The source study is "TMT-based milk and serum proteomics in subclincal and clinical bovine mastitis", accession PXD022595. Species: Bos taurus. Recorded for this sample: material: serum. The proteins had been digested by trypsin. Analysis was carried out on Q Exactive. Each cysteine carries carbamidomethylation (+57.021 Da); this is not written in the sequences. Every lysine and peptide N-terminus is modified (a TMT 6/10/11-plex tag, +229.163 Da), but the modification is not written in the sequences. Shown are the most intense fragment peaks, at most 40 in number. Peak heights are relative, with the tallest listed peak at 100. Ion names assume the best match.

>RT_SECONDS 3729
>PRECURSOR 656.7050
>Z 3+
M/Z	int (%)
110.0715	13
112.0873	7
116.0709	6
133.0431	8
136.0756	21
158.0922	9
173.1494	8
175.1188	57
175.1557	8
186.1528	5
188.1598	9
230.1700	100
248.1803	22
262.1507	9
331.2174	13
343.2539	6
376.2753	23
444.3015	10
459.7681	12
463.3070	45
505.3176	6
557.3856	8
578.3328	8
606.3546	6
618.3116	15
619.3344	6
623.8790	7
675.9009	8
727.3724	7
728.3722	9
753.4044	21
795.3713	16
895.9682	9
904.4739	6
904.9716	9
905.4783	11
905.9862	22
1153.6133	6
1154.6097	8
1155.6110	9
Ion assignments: 230.17 = tag ion; 463.31 = y2; 376.28 = y1; 753.40 = b9^2+; 618.31 = b3; 133.04 = immonium C(cam); 578.33 = y3; 675.90 = y8^2+; 343.25 = b1
Interpretation: LCDNLSTKN[Deamidated]SK (99%)
Calculated mass: 1967.0966 Da; Error: -1.7 ppm; Cleavages seen: 5 of 10; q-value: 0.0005; Precursor neutral mass: 1967.093 Da; Order not shown by the fragments: C2-D3, N4-K8